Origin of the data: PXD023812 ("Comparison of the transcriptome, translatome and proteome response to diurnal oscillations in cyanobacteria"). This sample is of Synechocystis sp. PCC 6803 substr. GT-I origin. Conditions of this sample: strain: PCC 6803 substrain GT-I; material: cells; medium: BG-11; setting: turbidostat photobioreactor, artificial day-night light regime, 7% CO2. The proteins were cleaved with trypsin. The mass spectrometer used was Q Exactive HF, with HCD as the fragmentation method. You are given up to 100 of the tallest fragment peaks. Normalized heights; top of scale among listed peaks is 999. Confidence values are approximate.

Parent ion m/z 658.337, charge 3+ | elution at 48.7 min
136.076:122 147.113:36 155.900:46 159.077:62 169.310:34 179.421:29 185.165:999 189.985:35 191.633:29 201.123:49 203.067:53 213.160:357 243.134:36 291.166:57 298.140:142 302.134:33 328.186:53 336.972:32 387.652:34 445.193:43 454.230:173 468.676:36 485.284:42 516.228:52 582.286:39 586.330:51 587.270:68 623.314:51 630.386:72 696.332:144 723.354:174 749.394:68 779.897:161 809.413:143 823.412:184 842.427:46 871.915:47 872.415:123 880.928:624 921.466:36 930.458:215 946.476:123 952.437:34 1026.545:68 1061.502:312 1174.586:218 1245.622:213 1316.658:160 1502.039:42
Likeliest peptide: IVDSLEAAIDHINQYGSK
Conf.: 99%
Also possible: none in contention
Modifications: none; Formula: C86H137N23O30; Intensity explained: 82%; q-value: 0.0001; Protein match: Gamma-glutamyl phosphate reductase 1 (proA1, P54902); Protein positions: 323-340; Protein's organism: Synechocystis sp.; Order taken from the database: G16-S17
Fragment annotation: 136.076 immonium Y, 147.113 y1, 185.165 a2, 201.123 internal-SL, 203.067 internal-DS, 213.160 b2, 243.134 internal-LE, 291.166 y3, 302.134 internal-VDS, 328.186 b3, 445.193 internal-DSLE, 454.230 y4, 582.286 y5, 623.314 y11++, 696.332 y6, 723.354 y13++, 779.897 y14++, 809.413 y7, 823.412 y15++, 871.915 y16-H2O++, 872.415 y16-NH3++, 880.928 y16++, 930.458 y17++, 946.476 y8, 1061.502 y9, 1174.586 y10, 1245.622 y11, 1316.658 y12